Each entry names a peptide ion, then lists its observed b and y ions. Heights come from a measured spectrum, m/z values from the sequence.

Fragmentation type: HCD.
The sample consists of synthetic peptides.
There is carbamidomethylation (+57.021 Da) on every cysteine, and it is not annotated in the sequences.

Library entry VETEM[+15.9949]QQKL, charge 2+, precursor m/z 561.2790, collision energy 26
```text
132.102(2) (y1)
229.118(65) (b2)
260.197(18) (y2)
330.166(7) (b3)
332.178(1) (y5^2)
388.255(4) (y3)
396.700(1) (y6^2)
447.223(20) (y7^2)
459.209(2) (b4)
495.732(5) (b8^2)
511.745(6) (y8^2)
516.314(5) (y4)
606.244(3) (b5)
663.349(13) (y5)
734.303(4) (b6)
792.392(14) (y6)
862.361(11) (b7)
893.440(100) (y7)
990.456(1) (b8)
1022.482(17) (y8)
```

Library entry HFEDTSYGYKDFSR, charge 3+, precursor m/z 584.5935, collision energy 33
```text
175.119(25) (y1)
262.151(10) (y2)
285.135(70) (b2)
326.674(20) (y5^2)
408.206(12) (y6^2)
409.219(76) (y3)
414.177(8) (b3)
436.717(26) (y7^2)
469.188(3) (b8^2)
518.248(28) (y8^2)
524.246(99) (y4)
529.204(23) (b4)
561.764(16) (y9^2)
612.288(32) (y10^2)
630.252(16) (b5)
652.341(72) (y5)
669.802(25) (y11^2)
672.281(13) (b11^2)
717.284(36) (b6)
734.323(54) (y12^2)
807.857(77) (y13^2)
815.405(32) (y6)
872.426(100) (y7)
880.347(4) (b7)
937.369(24) (b8)
1035.489(31) (y8)
1100.432(9) (b9)
1122.521(16) (y9)
1223.569(5) (y10)
1338.596(10) (y11)
```

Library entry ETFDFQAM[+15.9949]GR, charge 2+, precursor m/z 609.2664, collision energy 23
```text
175.119(4) (y1)
231.098(24) (b2)
232.140(30) (y2)
289.639(1) (y5^2)
363.174(11) (y6^2)
378.166(4) (b3)
379.176(34) (y3)
420.687(5) (y7^2)
450.213(100) (y4)
493.193(13) (b4)
494.221(53) (y8^2)
544.745(10) (y9^2)
578.271(99) (y5)
640.261(8) (b5)
725.340(68) (y6)
768.320(7) (b6)
839.357(3) (b7)
840.367(71) (y7)
986.392(4) (b8)
987.435(59) (y8)
1088.483(2) (y9)
```

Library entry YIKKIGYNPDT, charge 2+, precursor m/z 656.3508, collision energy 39
```text
120.066(11) (y1)
235.092(20) (y2)
277.155(17) (b2)
332.145(100) (y3)
405.250(5) (b3)
446.188(10) (y4)
490.782(2) (b8^2)
533.345(12) (b4)
646.429(17) (b5)
703.450(9) (b6)
866.513(10) (b7)
907.452(8) (y8)
980.556(10) (b8)
1035.547(12) (y9)
```

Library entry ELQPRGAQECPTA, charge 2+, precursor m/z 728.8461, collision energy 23
```text
191.103(4) (y2)
243.134(4) (b2)
288.155(100) (y3)
371.193(10) (b3)
440.735(1) (b8^2)
448.186(19) (y4)
468.245(1) (b4)
505.257(2) (b9^2)
543.753(5) (y10^2)
577.229(2) (y5)
585.272(10) (b10^2)
607.783(6) (y11^2)
624.346(2) (b5)
633.798(3) (b11^2)
664.325(1) (y12^2)
681.368(1) (b6)
684.322(14) (b12^2)
705.287(2) (y6)
752.405(4) (b7)
776.324(1) (y7)
833.346(1) (y8)
880.464(7) (b8)
989.447(1) (y9)
1009.506(18) (b9)
1086.500(28) (y10)
1169.537(63) (b10)
1214.558(3) (y11)
```

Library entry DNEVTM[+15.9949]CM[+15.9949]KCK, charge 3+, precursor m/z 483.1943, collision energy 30
```text
147.113(14) (y1)
230.077(36) (b2)
307.143(5) (y2)
359.120(6) (b3)
445.174(7) (y6^2)
495.697(100) (y7^2)
545.232(38) (y8^2)
609.753(33) (y9^2)
742.304(15) (y5)
990.388(6) (y7)
```

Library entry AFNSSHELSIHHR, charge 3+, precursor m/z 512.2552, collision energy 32
```text
175.119(45) (y1)
219.113(30) (b2)
312.178(31) (y2)
449.237(31) (y3)
514.773(28) (y8^2)
558.289(17) (y9^2)
562.321(13) (y4)
601.805(31) (y10^2)
649.353(31) (y5)
658.826(100) (y11^2)
732.361(11) (y12^2)
762.437(15) (y6)
891.480(16) (y7)
```

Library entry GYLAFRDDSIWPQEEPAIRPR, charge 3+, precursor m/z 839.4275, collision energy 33
```text
175.119(13) (y1)
221.092(14) (b2)
271.182(3) (y4^2)
272.172(20) (y2)
334.176(12) (b3)
355.227(83) (y6^2)
405.213(3) (b4)
419.748(27) (y7^2)
428.273(3) (y3)
484.270(5) (y8^2)
513.238(3) (b9^2)
541.357(3) (y4)
548.299(4) (y9^2)
596.825(100) (y10^2)
612.394(2) (y5)
662.820(5) (b11^2)
689.865(25) (y11^2)
708.383(4) (b6)
709.447(52) (y6)
746.407(3) (y12^2)
789.923(25) (y13^2)
823.410(6) (b7)
838.489(14) (y7)
847.436(11) (y14^2)
904.950(9) (y15^2)
938.437(27) (b8)
967.532(13) (y8)
1025.469(25) (b9)
1056.535(2) (y17^2)
1092.053(4) (y18^2)
1095.591(9) (y9)
1123.055(4) (b19^2)
1138.553(60) (b10)
1171.582(2) (b20^2)
1192.643(35) (y10)
1324.632(59) (b11)
1378.723(2) (y11)
1678.786(5) (b14)
1807.829(7) (b15)
```

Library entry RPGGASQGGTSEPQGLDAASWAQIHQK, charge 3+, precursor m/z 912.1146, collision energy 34
```text
147.113(4) (y1)
254.161(5) (b2)
275.171(10) (y2)
356.180(3) (b8^2)
384.691(4) (b9^2)
412.230(46) (y3)
435.215(6) (b10^2)
439.241(4) (b5)
478.731(2) (b11^2)
499.264(5) (y8^2)
525.314(15) (y4)
526.273(4) (b6)
543.252(5) (b12^2)
570.301(3) (y10^2)
591.779(3) (b13^2)
653.373(12) (y5)
654.332(15) (b7)
655.808(5) (b14^2)
684.319(10) (b15^2)
711.353(8) (b8)
712.868(2) (y13^2)
724.410(24) (y6)
740.861(2) (b16^2)
768.375(13) (b9)
825.423(15) (y15^2)
833.893(2) (b18^2)
869.411(20) (b19^2)
869.422(20) (b10)
910.489(16) (y7)
956.454(15) (b11)
997.521(23) (y8)
1041.485(5) (b22^2)
1068.558(20) (y9)
1085.497(100) (b12)
1139.596(11) (y10)
1254.623(15) (y11)
1310.608(6) (b14)
1424.728(11) (y13)
1595.741(2) (b17)
1649.839(5) (y15)
```

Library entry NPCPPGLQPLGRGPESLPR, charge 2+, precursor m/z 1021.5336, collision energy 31
```text
175.119(22) (y1)
212.103(14) (b2)
272.172(37) (y2)
372.134(38) (b3)
385.256(6) (y3)
469.186(4) (b4)
472.288(99) (y4)
698.383(9) (y6)
736.345(5) (b7)
755.405(34) (y7)
835.970(100) (y16^2)
864.403(16) (b8)
915.986(63) (y17^2)
964.512(34) (y18^2)
1287.663(5) (b12)
1570.779(14) (b15)
```

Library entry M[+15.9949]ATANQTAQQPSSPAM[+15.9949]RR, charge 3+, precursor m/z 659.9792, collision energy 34
```text
175.119(11) (y1)
219.080(90) (b2)
320.127(20) (b3)
323.676(2) (y5^2)
331.220(2) (y2)
367.192(2) (y6^2)
391.165(3) (b4)
410.708(1) (y7^2)
459.235(30) (y8^2)
505.208(3) (b5)
523.264(10) (y9^2)
587.293(21) (y10^2)
622.812(41) (y11^2)
673.336(68) (y12^2)
733.377(2) (y6)
737.365(45) (y13^2)
794.386(75) (y14^2)
829.905(89) (y15^2)
880.429(100) (y16^2)
915.947(21) (y17^2)
917.462(6) (y8)
1173.579(2) (y10)
```

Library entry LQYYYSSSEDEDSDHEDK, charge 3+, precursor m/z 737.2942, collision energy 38
```text
147.113(20) (y1)
242.150(100) (b2)
262.140(13) (y2)
391.182(13) (y3)
405.213(21) (b3)
528.241(52) (y4)
568.277(3) (b4)
643.268(11) (y5)
653.239(4) (y11^2)
730.300(27) (y6)
845.327(23) (y7)
974.370(23) (y8)
1089.397(25) (y9)
1218.439(8) (y10)
1305.471(15) (y11)
1392.503(9) (y12)
1479.535(12) (y13)
```

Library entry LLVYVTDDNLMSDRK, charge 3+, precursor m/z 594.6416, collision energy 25
```text
147.113(3) (y1)
227.175(54) (b2)
303.214(6) (y2)
326.244(11) (b3)
375.202(1) (y6^2)
418.241(1) (y3)
432.224(1) (y7^2)
489.307(2) (b4)
489.737(2) (y8^2)
505.273(5) (y4)
547.251(2) (y9^2)
588.376(1) (b5)
597.775(24) (y10^2)
636.313(6) (y5)
647.309(41) (y11^2)
728.840(78) (y12^2)
749.397(1) (y6)
778.375(100) (y13^2)
834.917(11) (y14^2)
863.440(3) (y7)
978.467(3) (y8)
1033.520(1) (b9)
1093.494(3) (y9)
1194.542(7) (y10)
1293.610(3) (y11)
1456.674(1) (y12)
```

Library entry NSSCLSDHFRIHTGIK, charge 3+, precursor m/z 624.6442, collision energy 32
```text
147.113(16) (y1)
202.082(39) (b2)
317.218(13) (y3)
418.266(15) (y4)
554.822(51) (y9^2)
555.325(13) (y5)
655.852(84) (y11^2)
712.394(90) (y12^2)
792.409(100) (y13^2)
835.925(100) (y14^2)
879.441(55) (y15^2)
```